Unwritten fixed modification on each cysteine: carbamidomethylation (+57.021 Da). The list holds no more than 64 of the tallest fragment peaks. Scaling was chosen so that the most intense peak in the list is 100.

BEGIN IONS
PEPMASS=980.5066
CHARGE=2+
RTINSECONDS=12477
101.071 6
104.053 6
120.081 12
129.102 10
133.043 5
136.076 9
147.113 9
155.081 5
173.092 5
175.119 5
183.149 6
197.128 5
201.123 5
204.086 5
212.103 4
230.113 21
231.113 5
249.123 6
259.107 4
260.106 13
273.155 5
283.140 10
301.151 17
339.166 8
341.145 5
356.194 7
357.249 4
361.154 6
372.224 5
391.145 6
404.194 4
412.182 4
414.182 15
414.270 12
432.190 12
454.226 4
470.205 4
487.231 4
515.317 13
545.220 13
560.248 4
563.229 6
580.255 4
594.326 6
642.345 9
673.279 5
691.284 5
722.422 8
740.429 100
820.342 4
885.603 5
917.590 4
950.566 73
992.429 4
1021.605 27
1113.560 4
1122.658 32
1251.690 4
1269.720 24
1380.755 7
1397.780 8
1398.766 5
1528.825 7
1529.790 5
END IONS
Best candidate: TAGAMMQFTAPIPGATGPIK
Confidence in the match: 0.99
Mods: none; Matched intensity: 79%; Backbone bonds with an ion: 14 of 19; Source protein: Testis-expressed basic protein 1 (TSBP1, Q5SRN2); Protein positions: 132-151; Taxon: Homo sapiens; Order not fixed by the main ion series: T1-A2, P11-I12, P13-A15, P18-I19
Explained peaks: 101.071 [imm. Q]; 104.053 [imm. M]; 120.081 [imm. F]; 129.102 [y(1)-H2O]; 147.113 [y(1)]; 155.081 [b(2)-H2O]; 173.092 [b(2)]; 212.103 [b(3)-H2O]; 230.113 [b(3)]; 231.113 [int(FT-H2O)]; 249.123 [int(FT)]; 260.106 [int(MQ)]; 273.155 [a(4)]; 283.140 [b(4)-H2O]; 301.151 [b(4)]; 357.249 [y(3)]; 391.145 [int(MMQ)]; 404.194 [a(5)]; 414.182 [b(5)-H2O]; 414.270 [y(4)]; 432.190 [b(5)]; 515.317 [y(5)]; 545.220 [b(6)-H2O]; 563.229 [b(6)]; 673.279 [b(7)-H2O]; 691.284 [b(7)]; 722.422 [y(8)-H2O]; 740.429 [y(8)]; 820.342 [b(8)-H2O]; 950.566 [y(10)]; 992.429 [b(10)-H2O]; 1021.605 [y(11)]; 1122.658 [y(12)]; 1269.720 [y(13)]; 1380.755 [y(14)-NH3]; 1397.780 [y(14)]; 1528.825 [y(15)]

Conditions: The sample was obtained from Homo sapiens. Conditions of this sample: material: ejaculated spermatozoa. Proteolytic enzyme: trypsin. MS/MS fragmentation: HCD.